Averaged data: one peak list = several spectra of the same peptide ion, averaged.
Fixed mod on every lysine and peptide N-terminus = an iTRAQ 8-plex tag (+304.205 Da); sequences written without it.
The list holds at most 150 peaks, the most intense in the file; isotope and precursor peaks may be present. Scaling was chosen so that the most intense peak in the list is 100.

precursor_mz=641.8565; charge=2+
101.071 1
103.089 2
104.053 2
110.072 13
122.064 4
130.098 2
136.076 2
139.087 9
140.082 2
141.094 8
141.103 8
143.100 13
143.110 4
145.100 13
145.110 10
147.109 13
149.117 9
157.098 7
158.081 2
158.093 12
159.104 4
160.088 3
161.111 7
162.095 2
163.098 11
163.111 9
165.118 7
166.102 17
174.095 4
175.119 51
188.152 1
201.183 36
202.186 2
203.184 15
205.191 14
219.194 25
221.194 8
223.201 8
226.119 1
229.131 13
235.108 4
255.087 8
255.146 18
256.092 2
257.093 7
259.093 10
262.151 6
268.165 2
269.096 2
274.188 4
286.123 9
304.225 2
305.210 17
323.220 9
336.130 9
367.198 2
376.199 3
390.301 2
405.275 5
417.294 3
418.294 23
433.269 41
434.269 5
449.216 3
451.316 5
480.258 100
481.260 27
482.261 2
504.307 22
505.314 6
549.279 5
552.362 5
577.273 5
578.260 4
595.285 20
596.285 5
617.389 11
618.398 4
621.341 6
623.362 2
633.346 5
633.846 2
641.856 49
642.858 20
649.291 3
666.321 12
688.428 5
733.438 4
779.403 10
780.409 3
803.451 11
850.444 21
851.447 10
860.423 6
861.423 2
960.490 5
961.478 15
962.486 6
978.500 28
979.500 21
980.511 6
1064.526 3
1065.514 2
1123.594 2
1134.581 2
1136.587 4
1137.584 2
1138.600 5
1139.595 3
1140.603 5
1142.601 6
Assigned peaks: y1 +R (175.119); y4 +SFA (480.258); y5 +N(+0.98) (595.285); y6 +A (666.321); y7 +I (779.403); y8 +A (850.444); b1 +Q (433.269); b2 +A (504.307); b3 +I (617.389); b4 +A (688.428); b5 +N(+0.98) (803.451); y1-NH3 (158.093); y2-NH3 (229.131); y3-NH3 (376.199); y5-H2O (577.273); y5-NH3 (578.260); y6-NH3 (649.291); a1 (405.275); precursor-NH3(2+) (633.346); precursor(2+) (641.856); imm(Q) (101.071); whole tag (305.210); b1 isotope (434.269); y4 isotope (481.260); y4 2nd isotope (482.261); b2 isotope (505.314); y5 isotope (596.285); b3 isotope (618.398); precursor-NH3(2+) isotope (633.846); y7 isotope (780.409); y8 isotope (851.447)
Rank 1: QAIAN(+0.98)SFAR
Chance of being right: 99%
Explained intensity: 45%
From protein: UPF0352 protein YejL (yejL, P0AD24)
Protein's organism: Escherichia coli
Stretches of unproven order: S6-A8

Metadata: Source organism: Escherichia coli. Fragmentation was done with HCD.